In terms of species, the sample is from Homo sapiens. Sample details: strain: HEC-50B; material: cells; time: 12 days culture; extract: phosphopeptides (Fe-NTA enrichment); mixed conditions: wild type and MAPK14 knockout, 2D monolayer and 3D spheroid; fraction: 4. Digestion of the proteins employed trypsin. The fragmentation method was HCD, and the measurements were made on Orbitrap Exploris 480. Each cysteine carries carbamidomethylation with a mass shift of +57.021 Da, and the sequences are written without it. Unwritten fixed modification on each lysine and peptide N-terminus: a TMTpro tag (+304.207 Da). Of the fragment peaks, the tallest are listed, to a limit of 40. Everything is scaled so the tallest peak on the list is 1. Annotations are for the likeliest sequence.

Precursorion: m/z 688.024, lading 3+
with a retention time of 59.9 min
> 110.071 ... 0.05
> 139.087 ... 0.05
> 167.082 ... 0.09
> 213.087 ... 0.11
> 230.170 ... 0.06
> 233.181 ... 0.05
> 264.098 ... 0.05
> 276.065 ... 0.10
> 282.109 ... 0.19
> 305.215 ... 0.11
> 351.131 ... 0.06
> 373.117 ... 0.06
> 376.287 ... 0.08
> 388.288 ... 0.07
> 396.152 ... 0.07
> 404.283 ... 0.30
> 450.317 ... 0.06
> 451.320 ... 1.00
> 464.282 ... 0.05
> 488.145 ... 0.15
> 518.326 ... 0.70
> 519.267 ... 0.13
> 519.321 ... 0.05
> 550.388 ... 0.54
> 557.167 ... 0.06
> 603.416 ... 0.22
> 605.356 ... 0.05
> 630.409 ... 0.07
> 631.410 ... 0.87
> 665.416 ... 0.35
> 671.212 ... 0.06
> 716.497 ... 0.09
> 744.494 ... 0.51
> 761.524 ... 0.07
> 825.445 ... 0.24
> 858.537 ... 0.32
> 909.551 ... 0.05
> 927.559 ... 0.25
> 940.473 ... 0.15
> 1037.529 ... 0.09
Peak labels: 451.320 is y1 +K, 550.388 is y2 +V, 665.416 is y3 +D, 825.445 is y4 +C, 940.473 is y5 +D, 1037.529 is y6 +P, 519.267 is y6(2+), 404.283 is b1 +V, 518.326 is b2 +N, 631.410 is b3 +L, 744.494 is b4 +L, 858.537 is b5 +N, 927.559 is b6-98, 376.287 is a1, 603.416 is a3, 716.497 is a4, 213.087 is int. PD, 276.065 is int. DC, 373.117 is int. PDC, 488.145 is int. PDCD, 305.215 is tag ion
Likeliest peptide: VNLLNS[+79.9663]PDCDVK (prob. 99%)
Mods: phosphorylation on S6
Formula: C73[13C]14H147N18[15N]4O30PS
Calculated monoisotopic mass: 2061.0463 Da
Share of listed intensity explained: 84%
Backbone bonds with an ion: 11 of 11
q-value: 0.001
Protein: Dual specificity protein kinase TTK (TTK, P33981)
Protein positions: 276-287
Species: Homo sapiens
Termini: one end was not made by the enzyme
Residues the ladder does not order: none